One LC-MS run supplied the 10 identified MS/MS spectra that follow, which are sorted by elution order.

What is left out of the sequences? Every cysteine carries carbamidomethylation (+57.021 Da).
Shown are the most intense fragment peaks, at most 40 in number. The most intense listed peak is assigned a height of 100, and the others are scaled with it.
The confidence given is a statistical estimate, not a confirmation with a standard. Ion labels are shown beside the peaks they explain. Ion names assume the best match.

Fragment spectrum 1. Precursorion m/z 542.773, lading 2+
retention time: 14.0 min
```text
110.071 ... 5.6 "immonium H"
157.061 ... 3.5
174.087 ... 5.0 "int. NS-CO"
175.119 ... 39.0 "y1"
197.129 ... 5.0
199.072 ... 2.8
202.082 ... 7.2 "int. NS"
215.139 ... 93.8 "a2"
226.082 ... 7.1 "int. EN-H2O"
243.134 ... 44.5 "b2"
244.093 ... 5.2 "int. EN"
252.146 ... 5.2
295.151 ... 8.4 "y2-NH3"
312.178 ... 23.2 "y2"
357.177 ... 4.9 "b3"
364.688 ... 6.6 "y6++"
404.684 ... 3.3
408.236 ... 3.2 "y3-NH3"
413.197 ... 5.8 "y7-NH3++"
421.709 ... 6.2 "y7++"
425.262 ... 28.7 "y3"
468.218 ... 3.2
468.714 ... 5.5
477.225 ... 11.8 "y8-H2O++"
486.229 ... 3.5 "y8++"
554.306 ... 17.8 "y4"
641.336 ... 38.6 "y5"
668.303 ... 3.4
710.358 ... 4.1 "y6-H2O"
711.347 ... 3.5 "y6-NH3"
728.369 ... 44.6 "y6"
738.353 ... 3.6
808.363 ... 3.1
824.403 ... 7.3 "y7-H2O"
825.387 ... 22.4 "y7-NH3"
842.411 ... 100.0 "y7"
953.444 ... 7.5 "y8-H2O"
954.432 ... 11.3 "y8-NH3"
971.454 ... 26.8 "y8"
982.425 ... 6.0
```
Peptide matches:
1) LENSSELHR: very high, 99%
Formula: C44H73N15O17
Bonds covered: 8 of 8

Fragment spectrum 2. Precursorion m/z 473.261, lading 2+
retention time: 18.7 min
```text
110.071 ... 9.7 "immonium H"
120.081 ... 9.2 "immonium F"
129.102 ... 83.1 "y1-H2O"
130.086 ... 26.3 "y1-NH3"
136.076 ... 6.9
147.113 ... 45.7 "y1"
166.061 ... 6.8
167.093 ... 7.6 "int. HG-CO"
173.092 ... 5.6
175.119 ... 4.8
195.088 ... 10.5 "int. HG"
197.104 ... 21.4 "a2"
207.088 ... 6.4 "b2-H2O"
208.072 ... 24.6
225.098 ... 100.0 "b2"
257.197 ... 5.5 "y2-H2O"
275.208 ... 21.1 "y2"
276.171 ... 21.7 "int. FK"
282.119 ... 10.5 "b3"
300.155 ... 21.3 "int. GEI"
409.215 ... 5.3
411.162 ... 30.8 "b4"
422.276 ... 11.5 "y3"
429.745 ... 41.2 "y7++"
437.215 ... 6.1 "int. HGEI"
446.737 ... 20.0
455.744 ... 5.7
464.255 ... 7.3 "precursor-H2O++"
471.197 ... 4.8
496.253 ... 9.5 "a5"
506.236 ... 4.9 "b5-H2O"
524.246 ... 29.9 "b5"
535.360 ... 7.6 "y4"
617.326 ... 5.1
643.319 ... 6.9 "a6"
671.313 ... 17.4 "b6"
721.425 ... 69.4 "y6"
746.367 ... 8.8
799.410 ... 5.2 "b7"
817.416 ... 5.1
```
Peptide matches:
1) SHGEIFKK: very high, 99%
Formula: C43H68N12O12
Bonds covered: 7 of 7

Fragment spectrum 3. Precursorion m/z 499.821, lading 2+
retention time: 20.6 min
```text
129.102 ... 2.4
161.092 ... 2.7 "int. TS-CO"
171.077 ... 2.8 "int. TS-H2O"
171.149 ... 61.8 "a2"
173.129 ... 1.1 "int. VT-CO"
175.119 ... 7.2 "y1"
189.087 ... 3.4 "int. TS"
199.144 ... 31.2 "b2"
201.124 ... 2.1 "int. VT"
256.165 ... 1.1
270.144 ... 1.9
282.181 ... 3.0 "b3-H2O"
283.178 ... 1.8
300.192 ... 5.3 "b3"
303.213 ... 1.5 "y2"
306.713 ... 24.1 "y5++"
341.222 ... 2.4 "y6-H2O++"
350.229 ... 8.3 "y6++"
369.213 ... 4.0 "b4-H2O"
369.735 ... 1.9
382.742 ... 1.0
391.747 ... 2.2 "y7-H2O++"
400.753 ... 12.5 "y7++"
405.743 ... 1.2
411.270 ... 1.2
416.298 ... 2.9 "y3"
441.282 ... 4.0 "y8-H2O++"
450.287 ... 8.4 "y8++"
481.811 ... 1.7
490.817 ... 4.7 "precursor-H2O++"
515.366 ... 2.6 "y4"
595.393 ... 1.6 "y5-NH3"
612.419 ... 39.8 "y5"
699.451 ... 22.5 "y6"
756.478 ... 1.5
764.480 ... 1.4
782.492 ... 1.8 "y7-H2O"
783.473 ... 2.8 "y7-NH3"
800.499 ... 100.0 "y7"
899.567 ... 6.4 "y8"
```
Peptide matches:
1) VVTSPVLKR: very high, 99%
Formula: C45H83N13O12
Bonds covered: 8 of 8

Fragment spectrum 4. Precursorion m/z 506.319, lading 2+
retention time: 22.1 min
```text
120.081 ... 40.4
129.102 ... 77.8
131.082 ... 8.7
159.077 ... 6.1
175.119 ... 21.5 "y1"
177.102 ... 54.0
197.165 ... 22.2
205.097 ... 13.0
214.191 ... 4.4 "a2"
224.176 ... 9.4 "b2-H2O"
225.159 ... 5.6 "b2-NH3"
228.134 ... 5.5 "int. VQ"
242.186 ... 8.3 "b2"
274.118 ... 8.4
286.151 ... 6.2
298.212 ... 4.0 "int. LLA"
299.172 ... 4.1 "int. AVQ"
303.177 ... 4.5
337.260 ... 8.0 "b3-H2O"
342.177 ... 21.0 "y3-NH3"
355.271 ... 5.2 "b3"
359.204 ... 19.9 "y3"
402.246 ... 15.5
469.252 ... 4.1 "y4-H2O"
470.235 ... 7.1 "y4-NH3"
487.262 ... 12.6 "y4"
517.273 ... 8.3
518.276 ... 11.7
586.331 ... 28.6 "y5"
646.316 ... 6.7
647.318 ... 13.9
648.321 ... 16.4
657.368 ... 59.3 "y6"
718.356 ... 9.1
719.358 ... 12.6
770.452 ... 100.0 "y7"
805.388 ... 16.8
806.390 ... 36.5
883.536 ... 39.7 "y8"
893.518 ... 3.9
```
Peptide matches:
1) KLLAVQPSR: very high, 99%
Formula: C45H82N14O12
Bonds covered: 7 of 8

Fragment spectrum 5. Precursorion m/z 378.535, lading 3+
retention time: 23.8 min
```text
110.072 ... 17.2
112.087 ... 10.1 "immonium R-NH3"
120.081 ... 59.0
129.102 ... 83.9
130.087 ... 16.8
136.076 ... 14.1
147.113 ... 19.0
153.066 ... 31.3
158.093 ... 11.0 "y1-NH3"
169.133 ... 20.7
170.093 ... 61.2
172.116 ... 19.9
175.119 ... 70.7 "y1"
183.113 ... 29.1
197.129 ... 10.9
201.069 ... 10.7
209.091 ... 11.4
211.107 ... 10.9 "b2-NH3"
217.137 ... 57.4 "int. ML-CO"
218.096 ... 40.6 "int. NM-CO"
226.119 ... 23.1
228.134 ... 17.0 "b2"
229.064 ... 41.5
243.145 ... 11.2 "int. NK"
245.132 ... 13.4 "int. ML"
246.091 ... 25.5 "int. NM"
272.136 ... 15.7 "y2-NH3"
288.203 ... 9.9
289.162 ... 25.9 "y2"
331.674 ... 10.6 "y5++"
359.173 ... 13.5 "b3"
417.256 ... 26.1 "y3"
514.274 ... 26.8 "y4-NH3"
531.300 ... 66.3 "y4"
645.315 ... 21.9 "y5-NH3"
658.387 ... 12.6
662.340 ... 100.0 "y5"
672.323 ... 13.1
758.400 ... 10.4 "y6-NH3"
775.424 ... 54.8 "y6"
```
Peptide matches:
1) LNMLMNKNR: very high, 99%
Formula: C46H84N16O13S2
Bonds covered: 7 of 8

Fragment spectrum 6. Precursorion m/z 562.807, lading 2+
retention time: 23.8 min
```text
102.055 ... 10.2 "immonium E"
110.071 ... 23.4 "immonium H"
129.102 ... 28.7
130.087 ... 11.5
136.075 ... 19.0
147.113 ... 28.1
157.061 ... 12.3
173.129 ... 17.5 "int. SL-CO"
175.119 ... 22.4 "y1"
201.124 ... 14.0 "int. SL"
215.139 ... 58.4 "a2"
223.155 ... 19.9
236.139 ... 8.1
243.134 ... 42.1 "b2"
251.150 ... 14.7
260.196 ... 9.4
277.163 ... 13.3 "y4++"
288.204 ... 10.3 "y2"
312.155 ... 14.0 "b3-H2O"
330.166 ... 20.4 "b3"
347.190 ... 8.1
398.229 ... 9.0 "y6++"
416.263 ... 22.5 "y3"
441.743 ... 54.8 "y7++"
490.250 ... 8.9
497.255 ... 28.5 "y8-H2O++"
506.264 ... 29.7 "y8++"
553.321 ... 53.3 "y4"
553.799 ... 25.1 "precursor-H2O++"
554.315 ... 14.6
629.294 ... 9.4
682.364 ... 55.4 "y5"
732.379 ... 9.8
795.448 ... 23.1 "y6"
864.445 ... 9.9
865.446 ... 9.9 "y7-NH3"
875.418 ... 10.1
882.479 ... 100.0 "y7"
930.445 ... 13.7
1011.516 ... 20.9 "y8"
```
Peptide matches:
1) LESLEHQLR: very high, 99%
Formula: C48H81N15O16
Bonds covered: 8 of 8

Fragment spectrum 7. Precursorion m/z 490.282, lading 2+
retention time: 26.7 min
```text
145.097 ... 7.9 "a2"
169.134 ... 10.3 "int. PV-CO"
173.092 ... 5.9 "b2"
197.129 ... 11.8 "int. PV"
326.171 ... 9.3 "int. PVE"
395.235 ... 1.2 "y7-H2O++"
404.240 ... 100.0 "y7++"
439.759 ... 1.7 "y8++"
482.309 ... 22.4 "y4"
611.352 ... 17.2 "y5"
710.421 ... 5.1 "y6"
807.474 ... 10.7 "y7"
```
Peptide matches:
1) TAPVEPPLR: very high, 99%
Formula: C44H74N12O13
Bonds covered: 5 of 8

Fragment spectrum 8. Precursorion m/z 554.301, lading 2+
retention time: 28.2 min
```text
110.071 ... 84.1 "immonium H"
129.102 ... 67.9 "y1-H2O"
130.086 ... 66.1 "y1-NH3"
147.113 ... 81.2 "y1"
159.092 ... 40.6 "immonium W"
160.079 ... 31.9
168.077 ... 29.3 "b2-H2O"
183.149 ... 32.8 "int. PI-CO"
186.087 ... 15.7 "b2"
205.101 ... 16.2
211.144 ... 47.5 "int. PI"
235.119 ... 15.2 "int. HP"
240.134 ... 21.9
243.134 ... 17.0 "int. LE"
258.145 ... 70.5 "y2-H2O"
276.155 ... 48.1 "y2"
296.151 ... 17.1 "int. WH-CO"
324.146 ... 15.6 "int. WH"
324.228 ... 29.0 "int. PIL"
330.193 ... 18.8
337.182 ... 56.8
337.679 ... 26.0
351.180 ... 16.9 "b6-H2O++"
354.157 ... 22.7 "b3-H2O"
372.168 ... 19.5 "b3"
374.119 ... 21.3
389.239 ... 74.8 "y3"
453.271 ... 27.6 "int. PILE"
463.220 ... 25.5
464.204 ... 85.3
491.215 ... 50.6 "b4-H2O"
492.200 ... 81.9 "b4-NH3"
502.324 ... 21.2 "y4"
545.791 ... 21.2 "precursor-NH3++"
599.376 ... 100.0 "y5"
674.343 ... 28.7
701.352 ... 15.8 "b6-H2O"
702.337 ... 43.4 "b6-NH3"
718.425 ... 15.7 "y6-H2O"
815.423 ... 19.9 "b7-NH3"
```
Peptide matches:
1) QGWHPILEK: very high, 99%
Formula: C52H78N14O13
Bonds covered: 7 of 8

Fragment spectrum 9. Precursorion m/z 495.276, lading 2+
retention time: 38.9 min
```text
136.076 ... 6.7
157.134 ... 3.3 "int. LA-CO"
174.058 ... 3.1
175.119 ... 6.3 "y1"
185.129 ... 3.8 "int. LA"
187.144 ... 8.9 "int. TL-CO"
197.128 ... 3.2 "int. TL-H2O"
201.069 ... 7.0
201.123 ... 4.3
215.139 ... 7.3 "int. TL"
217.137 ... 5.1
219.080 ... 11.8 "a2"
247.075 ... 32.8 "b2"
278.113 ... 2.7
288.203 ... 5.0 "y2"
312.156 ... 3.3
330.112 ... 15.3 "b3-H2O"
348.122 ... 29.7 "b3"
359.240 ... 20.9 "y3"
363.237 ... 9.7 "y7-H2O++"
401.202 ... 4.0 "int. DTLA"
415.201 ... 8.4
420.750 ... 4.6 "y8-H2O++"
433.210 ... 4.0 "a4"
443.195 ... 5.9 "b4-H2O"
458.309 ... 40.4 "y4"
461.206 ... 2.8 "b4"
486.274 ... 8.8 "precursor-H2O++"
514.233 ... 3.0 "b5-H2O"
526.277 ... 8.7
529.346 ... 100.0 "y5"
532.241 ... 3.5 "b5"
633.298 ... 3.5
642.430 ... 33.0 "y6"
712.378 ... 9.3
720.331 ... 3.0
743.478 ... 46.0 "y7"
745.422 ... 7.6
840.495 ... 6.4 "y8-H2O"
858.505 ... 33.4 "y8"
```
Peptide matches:
1) MDTLAVALR: very high, 99%
Formula: C42H76N12O13S
Bonds covered: 8 of 8

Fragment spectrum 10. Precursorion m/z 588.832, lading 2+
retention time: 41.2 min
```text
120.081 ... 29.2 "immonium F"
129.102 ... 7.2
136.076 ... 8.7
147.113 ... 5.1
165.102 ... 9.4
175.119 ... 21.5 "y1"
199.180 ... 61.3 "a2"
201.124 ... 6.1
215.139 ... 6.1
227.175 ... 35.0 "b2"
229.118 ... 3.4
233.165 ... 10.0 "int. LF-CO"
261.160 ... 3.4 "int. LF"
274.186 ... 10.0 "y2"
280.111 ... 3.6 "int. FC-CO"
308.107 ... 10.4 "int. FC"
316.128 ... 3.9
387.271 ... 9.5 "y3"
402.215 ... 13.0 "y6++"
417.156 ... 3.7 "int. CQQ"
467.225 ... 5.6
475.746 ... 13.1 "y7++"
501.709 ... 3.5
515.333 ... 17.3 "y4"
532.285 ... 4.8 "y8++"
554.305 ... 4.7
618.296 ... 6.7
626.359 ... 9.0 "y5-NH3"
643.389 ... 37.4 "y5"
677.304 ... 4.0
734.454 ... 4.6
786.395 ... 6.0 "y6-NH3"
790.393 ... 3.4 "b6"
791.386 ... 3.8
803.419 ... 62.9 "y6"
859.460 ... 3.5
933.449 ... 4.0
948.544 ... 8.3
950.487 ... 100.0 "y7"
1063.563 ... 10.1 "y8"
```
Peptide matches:
1) LLFCQQLVR: very high, 99%
Formula: C53H89N15O13S
Bonds covered: 8 of 8

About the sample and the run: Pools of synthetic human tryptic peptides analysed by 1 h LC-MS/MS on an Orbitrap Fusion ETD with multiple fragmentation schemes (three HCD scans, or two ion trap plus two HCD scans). Sample conditions: run type: standard. The fragments were produced by HCD. These are synthetic peptides, not a digest.